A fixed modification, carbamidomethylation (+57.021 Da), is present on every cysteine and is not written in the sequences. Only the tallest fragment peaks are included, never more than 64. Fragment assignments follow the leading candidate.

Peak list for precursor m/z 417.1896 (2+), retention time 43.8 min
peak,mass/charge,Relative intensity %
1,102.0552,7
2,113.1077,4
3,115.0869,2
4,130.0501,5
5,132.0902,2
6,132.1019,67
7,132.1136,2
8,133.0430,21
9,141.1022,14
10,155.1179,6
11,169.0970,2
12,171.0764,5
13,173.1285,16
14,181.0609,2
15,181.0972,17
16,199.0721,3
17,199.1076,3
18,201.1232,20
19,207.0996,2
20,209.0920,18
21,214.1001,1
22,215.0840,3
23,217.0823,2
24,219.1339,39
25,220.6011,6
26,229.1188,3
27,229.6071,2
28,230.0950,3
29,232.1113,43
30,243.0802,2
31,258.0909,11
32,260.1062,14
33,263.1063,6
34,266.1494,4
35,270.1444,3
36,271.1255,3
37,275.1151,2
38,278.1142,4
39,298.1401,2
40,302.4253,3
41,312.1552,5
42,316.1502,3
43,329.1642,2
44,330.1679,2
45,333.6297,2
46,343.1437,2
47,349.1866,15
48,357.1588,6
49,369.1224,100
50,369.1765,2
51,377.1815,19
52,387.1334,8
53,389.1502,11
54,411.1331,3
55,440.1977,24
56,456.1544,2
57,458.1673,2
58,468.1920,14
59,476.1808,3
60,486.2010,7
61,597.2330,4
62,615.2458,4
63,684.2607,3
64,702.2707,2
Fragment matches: y1 = 132.1019, y2 = 219.1339, b3 = 387.1334, b4 = 486.2010, b5 = 615.2458, b6 = 702.2707, y2-H2O = 201.1232, y3-H2O = 330.1679, b2-H2O = 209.0920, b3-H2O = 369.1224, b4-H2O = 468.1920, b5-H2O = 597.2330, b6-H2O = 684.2607, a1 = 102.0552, a2 = 199.1076, internal ES-H2O = 199.0721, internal ES = 217.0823, internal VE = 229.1188, internal PC-CO = 230.0950, internal CV-CO = 232.1113, internal PC = 258.0909, internal CV = 260.1062, internal VES-H2O = 298.1401, internal VES = 316.1502, internal PCV = 357.1588, internal CVE = 389.1502, internal CVES = 476.1808, Imm-C(cam) = 133.0430
First choice: EPCVESL
Posterior probability: 90%
Mods: only the fixed ones
Monoisotopic mass: 832.3637 Da
Precursor error: +1.2 ppm
Share of listed intensity explained: 68%
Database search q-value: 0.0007
Taxon: Homo sapiens
Neutral mass: 832.365 Da
Cleavage: one end was not made by the enzyme

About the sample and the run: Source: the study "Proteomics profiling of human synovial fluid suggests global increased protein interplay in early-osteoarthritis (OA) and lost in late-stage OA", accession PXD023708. Derived from Homo sapiens. Recorded for this sample: material: synovial fluid; clinical group: knee osteoarthritis. Protein digestion was performed with trypsin. Instrument: Q Exactive HF-X (fragmentation by HCD).